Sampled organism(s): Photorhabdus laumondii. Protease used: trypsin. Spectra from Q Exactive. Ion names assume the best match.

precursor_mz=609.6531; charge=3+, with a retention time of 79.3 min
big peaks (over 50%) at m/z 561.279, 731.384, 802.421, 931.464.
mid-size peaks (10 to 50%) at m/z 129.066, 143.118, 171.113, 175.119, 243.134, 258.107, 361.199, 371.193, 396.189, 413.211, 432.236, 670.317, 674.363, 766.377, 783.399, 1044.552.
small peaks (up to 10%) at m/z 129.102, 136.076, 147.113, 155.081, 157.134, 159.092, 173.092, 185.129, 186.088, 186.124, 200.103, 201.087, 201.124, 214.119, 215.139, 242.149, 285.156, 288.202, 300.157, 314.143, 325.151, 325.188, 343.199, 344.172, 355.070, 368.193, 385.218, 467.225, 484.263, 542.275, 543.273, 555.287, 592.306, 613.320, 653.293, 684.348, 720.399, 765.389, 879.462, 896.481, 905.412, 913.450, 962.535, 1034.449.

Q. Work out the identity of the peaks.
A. 731.384 y6, 561.279 y4, 802.421 y7, 931.464 y8, 432.236 y3, 783.399 b9, 674.363 y5, 175.119 y1, 143.118 int VA-CO, 396.189 b5-NH3, 243.134 int LE, 766.377 b9-NH3, 413.211 b5, 361.199 y2, 129.066 b2, 171.113 int VA, 1044.552 y9, 670.317 b8, 258.107 int AAD, 371.193 int AADL, 467.225 b6-NH3, 314.143 b4, 186.088 int AN, 200.103 b3, 215.139 int LE-CO, 896.481 b10, 765.389 b9-H2O, 300.157 int ADL, 159.092 immonium W, 385.218 a5, 913.450 y8-H2O, 653.293 b8-NH3, 214.119 int NV, 543.273 y4-H2O, 186.124 int NV-CO, 173.092 int EA-CO, 879.462 b10-NH3, 242.149 int VAA, 555.287 b7, 285.156 int ANV, 344.172 y2-NH3, 201.087 int EA

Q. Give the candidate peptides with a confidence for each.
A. {"GAANVAADLLEAGIEAWR": "confident"}

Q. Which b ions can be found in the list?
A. b2, b3, b4, b5, b7, b8, b9 and b10.

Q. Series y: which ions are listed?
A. y1, y2, y3, y4, y5, y6, y7, y8 and y9.